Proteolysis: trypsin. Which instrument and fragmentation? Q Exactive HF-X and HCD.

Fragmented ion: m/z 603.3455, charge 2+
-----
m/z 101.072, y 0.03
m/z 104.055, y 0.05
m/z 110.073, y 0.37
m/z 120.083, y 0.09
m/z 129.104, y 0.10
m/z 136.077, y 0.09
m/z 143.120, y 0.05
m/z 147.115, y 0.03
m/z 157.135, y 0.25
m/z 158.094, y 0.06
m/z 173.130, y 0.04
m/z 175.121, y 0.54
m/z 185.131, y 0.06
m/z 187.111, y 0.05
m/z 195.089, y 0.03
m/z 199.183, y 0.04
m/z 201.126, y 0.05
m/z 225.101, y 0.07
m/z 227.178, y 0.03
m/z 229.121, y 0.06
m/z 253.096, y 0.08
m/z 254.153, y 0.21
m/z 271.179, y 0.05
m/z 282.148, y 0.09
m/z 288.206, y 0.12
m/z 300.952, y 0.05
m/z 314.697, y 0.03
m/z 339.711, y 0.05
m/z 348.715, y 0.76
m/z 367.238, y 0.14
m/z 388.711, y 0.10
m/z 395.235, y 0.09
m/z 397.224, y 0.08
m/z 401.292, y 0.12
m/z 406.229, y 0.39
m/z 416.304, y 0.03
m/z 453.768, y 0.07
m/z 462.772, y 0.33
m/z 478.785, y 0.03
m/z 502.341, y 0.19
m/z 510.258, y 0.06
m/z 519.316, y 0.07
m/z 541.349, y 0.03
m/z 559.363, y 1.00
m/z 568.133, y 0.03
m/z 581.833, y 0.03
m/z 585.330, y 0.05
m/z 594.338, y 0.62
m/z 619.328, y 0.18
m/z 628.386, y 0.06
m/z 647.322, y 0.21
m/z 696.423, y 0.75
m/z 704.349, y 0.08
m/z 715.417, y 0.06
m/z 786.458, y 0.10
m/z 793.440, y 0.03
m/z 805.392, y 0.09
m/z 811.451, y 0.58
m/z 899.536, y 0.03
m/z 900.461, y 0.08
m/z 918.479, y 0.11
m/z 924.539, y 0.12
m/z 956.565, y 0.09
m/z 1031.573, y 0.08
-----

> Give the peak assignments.
imm(Q) 101.072
imm(H) 110.073
y1-NH3 158.094
y1 175.121
internal HG 195.089
internal IL-CO 199.183
internal LD-CO 201.126
internal DH-CO 225.101
internal IL 227.178
internal LD 229.121
internal DH 253.096
a3 254.153
y2-NH3 271.179
b3 282.148
y2 288.206
y6-H2O++ 339.711
y6++ 348.715
a4 367.238
b4 395.235
y7-H2O++ 397.224
y3 401.292
y7++ 406.229
y8-H2O++ 453.768
y8++ 462.772
y4 502.341
b5 510.258
y9++ 519.316
y5-H2O 541.349
y5 559.363
precursor-H2O++ 594.338
a6 619.328
b6 647.322
y6 696.423
b7 704.349
y7-H2O 793.440
b8 805.392
y7 811.451
b9-H2O 900.461
b9 918.479
y8 924.539
b10 1031.573

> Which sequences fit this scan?
[Gln->pyro-Glu]-QGILDHGTLLR (99%)

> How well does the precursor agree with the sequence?
Compared with the calculated m/z (603.3355), the error amounts to +16.6 ppm.

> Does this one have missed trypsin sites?
No, none.

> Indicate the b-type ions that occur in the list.
b3, b4, b5, b6, b7, b8, b9 and b10.

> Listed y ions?
y1, y2, y3, y4, y5, y6, y7, y8 and y9.